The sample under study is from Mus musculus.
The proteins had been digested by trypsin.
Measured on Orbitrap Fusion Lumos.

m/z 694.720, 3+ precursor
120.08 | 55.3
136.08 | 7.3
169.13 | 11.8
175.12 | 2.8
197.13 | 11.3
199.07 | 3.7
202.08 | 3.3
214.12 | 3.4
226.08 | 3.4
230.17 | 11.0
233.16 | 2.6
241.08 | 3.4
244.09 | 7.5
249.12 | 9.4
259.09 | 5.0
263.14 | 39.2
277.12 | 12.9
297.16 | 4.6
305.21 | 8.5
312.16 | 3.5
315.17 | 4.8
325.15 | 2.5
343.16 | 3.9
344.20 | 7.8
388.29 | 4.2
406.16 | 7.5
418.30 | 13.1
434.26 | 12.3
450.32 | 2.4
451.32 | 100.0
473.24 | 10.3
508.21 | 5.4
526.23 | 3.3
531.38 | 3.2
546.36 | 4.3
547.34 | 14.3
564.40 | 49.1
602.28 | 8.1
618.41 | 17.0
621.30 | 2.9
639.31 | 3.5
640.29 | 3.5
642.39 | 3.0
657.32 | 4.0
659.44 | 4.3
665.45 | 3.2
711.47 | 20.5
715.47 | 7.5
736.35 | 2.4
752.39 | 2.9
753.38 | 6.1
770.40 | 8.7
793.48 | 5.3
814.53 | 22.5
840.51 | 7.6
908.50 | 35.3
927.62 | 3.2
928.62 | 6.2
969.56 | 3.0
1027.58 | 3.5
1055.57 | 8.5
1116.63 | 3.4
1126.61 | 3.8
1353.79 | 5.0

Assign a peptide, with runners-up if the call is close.
ENVNSLLPVFEEFLK(tmtpro)
Match probability: 99%

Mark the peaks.
y1 451.32 | y2 564.40 | y3 711.47 | y4 840.51 | y5 969.56 | y6 1116.63 | b2 244.09 | b3 343.16 | b6 657.32 | b7 770.40 | b2-H2O 226.08 | b3-H2O 325.15 | b5-H2O 526.23 | b6-H2O 639.31 | b6-NH3 640.29 | b7-H2O 752.39 | b7-NH3 753.38 | a3 315.17 | int(PV-CO) 169.13 | int(PV) 197.13 | int(NS) 202.08 | int(NV) 214.12 | int(EE-H2O) 241.08 | int(FE-CO) 249.12 | int(EE) 259.09 | int(FE) 277.12 | int(PVF) 344.20 | int(FEE) 406.16 | int(PVFE) 473.24 | int(PVFEE) 602.28 | imm. F 120.08 | tag ion 305.21

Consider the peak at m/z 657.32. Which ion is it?
m/z 657.32 represents b6, namely the first 6 residues (ENVNSL), charge 1+.

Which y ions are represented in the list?
y1, y2, y3, y4, y5 and y6.

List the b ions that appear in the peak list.
b2, b3, b6 and b7.